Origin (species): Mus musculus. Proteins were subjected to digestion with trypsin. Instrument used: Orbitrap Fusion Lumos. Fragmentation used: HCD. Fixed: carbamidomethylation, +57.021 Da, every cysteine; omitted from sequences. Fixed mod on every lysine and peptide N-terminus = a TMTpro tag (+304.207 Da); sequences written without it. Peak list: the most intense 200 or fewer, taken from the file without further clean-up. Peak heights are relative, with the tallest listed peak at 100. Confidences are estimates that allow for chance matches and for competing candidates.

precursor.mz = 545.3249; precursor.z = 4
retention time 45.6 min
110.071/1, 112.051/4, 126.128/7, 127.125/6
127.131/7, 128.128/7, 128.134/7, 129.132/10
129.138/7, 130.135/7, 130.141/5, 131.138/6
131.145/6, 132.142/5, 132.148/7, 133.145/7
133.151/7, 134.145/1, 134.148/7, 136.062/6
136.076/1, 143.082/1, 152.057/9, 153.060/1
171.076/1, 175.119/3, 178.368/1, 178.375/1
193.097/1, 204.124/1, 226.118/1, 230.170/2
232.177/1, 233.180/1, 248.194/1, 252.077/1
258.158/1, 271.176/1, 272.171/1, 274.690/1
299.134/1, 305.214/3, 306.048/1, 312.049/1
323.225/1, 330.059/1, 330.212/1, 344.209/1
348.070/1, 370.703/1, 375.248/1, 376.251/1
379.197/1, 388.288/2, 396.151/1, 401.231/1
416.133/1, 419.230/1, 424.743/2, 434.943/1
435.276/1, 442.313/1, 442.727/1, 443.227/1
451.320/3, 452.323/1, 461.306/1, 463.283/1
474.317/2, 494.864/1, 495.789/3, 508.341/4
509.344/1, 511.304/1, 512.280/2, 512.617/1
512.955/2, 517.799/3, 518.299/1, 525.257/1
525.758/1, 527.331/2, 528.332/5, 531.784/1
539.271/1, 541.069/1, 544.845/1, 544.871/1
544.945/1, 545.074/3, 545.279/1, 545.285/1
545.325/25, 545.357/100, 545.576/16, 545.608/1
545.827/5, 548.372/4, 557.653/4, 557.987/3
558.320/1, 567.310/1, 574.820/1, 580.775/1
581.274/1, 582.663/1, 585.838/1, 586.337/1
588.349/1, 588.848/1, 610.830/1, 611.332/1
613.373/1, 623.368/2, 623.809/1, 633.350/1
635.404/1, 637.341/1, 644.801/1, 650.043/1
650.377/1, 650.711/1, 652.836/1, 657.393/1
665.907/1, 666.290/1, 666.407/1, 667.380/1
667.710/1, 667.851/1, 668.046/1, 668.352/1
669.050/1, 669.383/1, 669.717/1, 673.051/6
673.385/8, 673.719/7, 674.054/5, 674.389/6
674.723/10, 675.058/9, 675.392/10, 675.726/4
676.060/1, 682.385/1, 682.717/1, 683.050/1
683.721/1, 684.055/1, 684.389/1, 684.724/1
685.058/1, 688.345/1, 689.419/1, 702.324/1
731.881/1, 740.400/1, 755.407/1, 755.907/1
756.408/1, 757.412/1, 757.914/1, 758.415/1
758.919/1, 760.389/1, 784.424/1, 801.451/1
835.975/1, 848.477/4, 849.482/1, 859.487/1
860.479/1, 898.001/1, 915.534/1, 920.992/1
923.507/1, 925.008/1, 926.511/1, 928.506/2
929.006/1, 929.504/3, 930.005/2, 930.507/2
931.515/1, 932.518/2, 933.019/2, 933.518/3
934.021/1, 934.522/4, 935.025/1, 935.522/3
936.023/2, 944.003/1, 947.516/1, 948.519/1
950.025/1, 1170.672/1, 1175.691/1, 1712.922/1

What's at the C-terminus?
Lysine, symbol K.

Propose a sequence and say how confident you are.
RPENPKPQDGK (99%)

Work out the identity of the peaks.
ion	m/z
y1	451.32
y2	508.34
y3	623.37
y5	848.48
y5++	424.74
y7++	689.42
y10++	859.49
b3++	344.21
b4	801.45
b4++	401.23
b6++	665.91
b9++	835.98
b9+++	557.65
b2-NH3++	271.18
b4-NH3	784.42
b6-NH3++	657.39
p-NH3++++	541.07
p++++	545.33
intact tag	305.21
reporter	126.13
reporter	127.13
reporter	127.13
reporter	128.13
reporter	128.13
reporter	129.13
reporter	129.14
reporter	130.14
reporter	130.14
reporter	131.14
reporter	131.15
reporter	132.14
reporter	132.15
reporter	133.15
reporter	133.15
reporter	134.15
reporter	134.15
y1 iso1	452.32
y2 iso1	509.34
p++++ iso1	545.58
p++++ iso2	545.83
b9+++ iso1	557.99
b9+++ iso2	558.32
b6++ iso1	666.41
y5 iso1	849.48